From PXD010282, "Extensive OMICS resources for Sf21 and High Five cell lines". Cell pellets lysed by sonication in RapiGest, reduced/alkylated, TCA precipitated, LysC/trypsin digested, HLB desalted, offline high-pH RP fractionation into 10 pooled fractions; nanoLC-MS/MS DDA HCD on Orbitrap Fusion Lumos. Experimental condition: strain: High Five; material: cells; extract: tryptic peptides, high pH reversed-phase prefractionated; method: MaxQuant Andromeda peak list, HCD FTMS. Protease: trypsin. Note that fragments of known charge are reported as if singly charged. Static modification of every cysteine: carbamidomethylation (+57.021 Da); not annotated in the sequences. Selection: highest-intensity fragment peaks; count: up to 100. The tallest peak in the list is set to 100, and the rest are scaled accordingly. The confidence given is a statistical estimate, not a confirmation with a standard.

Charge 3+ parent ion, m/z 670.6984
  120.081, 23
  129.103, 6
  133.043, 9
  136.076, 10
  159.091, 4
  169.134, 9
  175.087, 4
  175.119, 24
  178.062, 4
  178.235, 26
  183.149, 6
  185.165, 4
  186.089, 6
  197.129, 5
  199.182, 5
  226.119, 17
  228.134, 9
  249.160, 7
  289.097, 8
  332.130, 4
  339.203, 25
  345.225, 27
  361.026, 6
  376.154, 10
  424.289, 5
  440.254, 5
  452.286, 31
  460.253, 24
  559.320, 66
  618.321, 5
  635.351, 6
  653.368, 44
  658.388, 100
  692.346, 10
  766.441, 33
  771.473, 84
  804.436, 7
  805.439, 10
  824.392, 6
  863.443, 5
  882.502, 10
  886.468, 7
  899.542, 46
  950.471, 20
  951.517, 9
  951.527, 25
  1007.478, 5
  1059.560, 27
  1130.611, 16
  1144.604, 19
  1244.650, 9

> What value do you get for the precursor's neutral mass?
First m/z − 1.00728, then × 3: 2009.073 Da.

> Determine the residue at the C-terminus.
Arginine, R.

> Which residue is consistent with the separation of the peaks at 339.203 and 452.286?
The spacing of 113.083 matches leucine or isoleucine (L/I), whose residue mass is 113.084.

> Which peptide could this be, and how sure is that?
PQLISNINACQLVVDAVR - high, 99%

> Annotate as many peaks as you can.
133.043 immonium C(cam), 175.119 y1, 186.089 NA internal, 226.119 b2, 228.134 NI internal, 289.097 CQ internal, 339.203 b3, 345.225 y3, 424.289 a4, 452.286 b4, 460.253 y4, 559.320 y5, 635.351 b6-H2O, 653.368 b6, 658.388 y6, 766.441 b7, 771.473 y7, 882.502 y8-NH3, 899.542 y8, 951.527 b9, 1059.560 y9, 1130.611 y10, 1244.650 y11

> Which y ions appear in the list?
y1, y3, y4, y5, y6, y7, y8, y9, y10 and y11.

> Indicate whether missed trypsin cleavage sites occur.
None were missed.